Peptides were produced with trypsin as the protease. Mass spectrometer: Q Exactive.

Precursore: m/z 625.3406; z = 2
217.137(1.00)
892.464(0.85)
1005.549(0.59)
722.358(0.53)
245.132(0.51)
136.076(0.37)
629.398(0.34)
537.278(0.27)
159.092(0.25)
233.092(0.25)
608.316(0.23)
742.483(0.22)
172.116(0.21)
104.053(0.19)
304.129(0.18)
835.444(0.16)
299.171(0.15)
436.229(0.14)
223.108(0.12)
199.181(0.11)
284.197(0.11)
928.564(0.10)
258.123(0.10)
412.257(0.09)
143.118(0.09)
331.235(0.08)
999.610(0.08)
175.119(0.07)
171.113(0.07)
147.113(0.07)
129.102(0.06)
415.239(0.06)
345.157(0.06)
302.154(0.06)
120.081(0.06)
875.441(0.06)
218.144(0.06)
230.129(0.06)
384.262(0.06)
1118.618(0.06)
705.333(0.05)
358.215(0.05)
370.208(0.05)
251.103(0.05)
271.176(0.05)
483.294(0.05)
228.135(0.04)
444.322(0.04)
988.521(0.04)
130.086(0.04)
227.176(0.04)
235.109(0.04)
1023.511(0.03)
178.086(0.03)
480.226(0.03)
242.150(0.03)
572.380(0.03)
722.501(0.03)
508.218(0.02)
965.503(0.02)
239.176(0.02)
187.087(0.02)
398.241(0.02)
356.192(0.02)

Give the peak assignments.
y1 at 175.12, y4 at 436.23, y5 at 537.28, y6 at 608.32, y7 at 722.36, y8 at 835.44, y9 at 892.46, y10 at 1005.55, b2 at 245.13, b3 at 358.22, b4 at 415.24, y7-NH3 at 705.33, y9-NH3 at 875.44, y10-NH3 at 988.52, a2 at 217.14, int LG-CO at 143.12, int LG at 171.11, int LL-CO at 199.18, int LL at 227.18, int LN at 228.14, int LLG at 284.20, int LNA at 299.17, int GLNA at 356.19, int LGLN at 398.24, imm M at 104.05, imm F at 120.08

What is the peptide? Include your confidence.
  MLLGLNATGFGR	99%
Probably co-isolated: YSAWLGGAILAK/2 at m/z 625.35, with y1 at 147.11, b2 at 251.10, y3 at 331.24, y4 at 444.32, b4 at 508.22, y6 at 572.38, y7 at 629.40, y8 at 742.48, y9 at 928.56